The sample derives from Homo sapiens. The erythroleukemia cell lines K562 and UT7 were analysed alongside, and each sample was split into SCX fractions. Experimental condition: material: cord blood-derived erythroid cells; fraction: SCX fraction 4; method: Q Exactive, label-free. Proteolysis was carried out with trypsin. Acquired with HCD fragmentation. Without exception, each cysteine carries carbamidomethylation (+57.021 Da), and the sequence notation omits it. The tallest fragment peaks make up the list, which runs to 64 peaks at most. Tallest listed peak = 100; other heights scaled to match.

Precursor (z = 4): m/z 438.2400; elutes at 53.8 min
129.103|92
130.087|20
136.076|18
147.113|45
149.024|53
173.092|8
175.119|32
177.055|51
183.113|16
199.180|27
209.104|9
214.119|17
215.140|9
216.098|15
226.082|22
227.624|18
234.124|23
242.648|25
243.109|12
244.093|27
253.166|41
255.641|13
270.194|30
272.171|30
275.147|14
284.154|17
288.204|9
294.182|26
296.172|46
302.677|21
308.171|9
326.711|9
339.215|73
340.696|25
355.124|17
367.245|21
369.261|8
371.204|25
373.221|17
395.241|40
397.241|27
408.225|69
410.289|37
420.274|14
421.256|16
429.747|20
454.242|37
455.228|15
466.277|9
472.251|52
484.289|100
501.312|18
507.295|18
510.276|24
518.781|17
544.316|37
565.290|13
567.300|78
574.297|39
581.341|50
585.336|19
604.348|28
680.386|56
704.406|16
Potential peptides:
* KNQTLQNEILGHTPR isolated at M+1 (very likely)
Calculated monoisotopic mass: 1747.9329 Da
Share of listed intensity explained: 32%
Bonds covered: 12 of 14
Protein: Spectrin beta chain, erythrocytic (SPTB, P11277)
Ion assignments:
y1+: 175.12
b4-H2O++: 227.62
y4++: 255.64
y2+: 272.17
y5-H2O++: 275.15
y5++: 284.15
y8+++: 308.17
y6++: 340.70
b3+: 371.20
y3+: 373.22
y7++: 397.24
internal-ILGH: 421.26
b4-H2O+: 454.24
b4-NH3+: 455.23
b4+: 472.25
y4+: 510.28
y9++: 518.78
y5+: 567.30
y10-NH3++: 574.30
b5+: 585.34
y6+: 680.39